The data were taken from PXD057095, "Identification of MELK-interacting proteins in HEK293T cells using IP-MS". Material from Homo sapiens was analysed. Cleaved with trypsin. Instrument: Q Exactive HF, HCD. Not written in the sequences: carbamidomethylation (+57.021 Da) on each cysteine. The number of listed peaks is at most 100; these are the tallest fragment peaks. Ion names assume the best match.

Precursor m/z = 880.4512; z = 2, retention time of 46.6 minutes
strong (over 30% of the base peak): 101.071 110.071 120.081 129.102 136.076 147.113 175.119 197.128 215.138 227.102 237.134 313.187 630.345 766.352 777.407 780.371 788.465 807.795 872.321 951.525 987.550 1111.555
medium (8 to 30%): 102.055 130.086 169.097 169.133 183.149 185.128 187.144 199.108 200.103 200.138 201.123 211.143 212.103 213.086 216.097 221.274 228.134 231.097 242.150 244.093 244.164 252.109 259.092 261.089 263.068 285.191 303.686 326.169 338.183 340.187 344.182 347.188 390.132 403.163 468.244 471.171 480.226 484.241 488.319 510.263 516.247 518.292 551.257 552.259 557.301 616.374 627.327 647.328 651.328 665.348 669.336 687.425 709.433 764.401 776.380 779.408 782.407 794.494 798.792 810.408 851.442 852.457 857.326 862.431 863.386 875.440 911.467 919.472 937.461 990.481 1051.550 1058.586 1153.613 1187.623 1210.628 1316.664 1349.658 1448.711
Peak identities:
147.113: y1
630.345: y6
777.407: y7
987.550: y9
1058.586: y10
1187.623: y11
1316.664: y12
185.128: b2
313.187: b3
129.102: y1-H2O
130.086: y1-NH3
285.191: a3
101.071: immonium Q
102.055: immonium E
120.081: immonium F
Match: LAQMEEAPLFPGESIK 0.99
Matched intensity: 26% | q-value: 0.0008 | Source protein: Phosphatidylinositol-3-phosphate phosphatase MTMR1 (MTMR1, Q13613) | Species: Homo sapiens | Measured neutral mass: 1758.888 Da